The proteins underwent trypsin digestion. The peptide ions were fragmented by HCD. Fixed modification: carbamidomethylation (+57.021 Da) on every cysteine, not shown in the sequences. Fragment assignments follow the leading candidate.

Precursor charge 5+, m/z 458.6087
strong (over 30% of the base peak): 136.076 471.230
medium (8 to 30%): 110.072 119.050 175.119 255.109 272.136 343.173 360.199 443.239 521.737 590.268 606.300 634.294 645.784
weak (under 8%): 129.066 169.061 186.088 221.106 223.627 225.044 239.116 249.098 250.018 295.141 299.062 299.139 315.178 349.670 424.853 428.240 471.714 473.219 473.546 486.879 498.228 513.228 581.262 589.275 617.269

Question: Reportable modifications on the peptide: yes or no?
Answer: None to report.

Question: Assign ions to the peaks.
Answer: {"y1 +R": 175.12, "y3^2 +RD": 223.63, "y5^2 +HD": 349.67, "y9^2": 521.74, "y10^2 +H": 590.27, "y13^3 +GQQ": 498.23, "b2 +DR": 272.14, "b3 +A": 343.17, "b4 +Q": 471.23, "b5 +Y": 634.29, "y3-H2O": 428.24, "y9-NH3^2": 513.23, "y10-H2O^2": 581.26, "y11-NH3^2": 645.78, "b2-NH3": 255.11, "b5-NH3": 617.27, "a3": 315.18, "a4": 443.24, "a5": 606.30, "int. GQ": 186.09, "int. HT": 239.12, "imm(H)": 110.07, "imm(Y)": 136.08}

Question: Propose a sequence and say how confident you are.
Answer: DRAQYYGQQHTGGEHDRDR, probability 0.99